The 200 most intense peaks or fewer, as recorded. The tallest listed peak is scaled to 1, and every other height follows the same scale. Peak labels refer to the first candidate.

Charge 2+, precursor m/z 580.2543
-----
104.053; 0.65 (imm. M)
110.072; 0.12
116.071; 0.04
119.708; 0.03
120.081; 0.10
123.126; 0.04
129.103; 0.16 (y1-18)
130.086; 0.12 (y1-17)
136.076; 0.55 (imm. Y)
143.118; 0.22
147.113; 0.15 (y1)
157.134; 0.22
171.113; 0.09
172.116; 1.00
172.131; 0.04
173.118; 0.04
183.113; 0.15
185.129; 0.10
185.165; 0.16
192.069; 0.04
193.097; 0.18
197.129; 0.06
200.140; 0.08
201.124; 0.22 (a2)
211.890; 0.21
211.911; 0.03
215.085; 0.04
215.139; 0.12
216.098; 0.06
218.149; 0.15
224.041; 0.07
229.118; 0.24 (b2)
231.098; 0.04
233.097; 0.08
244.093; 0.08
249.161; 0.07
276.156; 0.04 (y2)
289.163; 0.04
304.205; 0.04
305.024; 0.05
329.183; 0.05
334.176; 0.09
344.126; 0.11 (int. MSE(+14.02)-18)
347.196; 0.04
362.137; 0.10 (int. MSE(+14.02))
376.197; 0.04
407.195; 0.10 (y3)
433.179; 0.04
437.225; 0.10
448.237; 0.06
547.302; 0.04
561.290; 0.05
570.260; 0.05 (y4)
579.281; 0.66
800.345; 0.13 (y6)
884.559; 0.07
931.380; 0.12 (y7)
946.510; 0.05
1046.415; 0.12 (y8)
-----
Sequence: IDMSE(+14.02)YMEK (low, 55%); else LDMSE(+14.02)YMEK (very low, 30%)
I/L variants: identical fragment masses.
Observed mass: 1158.494 Da

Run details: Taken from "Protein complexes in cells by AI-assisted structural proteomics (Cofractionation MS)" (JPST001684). The specimen is from Bacillus subtilis subsp. subtilis str. 168. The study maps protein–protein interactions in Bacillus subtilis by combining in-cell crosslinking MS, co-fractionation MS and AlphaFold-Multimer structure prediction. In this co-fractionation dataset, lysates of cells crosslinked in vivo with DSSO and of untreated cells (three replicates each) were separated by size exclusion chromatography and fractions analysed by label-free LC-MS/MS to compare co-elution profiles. Recorded for this sample: strain: 168. Proteolysis: trypsin. Instrument: Q Exactive.